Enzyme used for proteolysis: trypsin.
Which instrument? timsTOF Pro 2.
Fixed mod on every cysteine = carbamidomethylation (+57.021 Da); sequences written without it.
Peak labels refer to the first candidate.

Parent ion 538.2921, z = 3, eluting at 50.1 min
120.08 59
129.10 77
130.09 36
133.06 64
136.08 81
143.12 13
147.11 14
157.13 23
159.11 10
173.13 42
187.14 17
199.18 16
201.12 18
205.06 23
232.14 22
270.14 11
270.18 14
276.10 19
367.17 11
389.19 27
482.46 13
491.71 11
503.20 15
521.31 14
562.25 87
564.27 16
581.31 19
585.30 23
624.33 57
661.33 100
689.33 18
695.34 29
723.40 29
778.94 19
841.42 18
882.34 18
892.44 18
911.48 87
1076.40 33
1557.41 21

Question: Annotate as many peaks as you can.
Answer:
120.08: immonium F
129.10: y1-H2O+
130.09: y1-NH3+
147.11: y1+
205.06: b2+
276.10: b3+
389.19: b4+
585.30: b6-H2O+
624.33: y5+
723.40: y6+
911.48: y8+

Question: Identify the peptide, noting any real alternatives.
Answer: M[Oxidation]GALITVSTVSDKFK
Confidence: firm
Alternatives: none close
Probably mixed in: VGPNNVPYIVTNDGR [z=3] - y2+ 232.14, y5+ 562.25, b6+ 581.31, y6+ 661.33, b8+ 841.42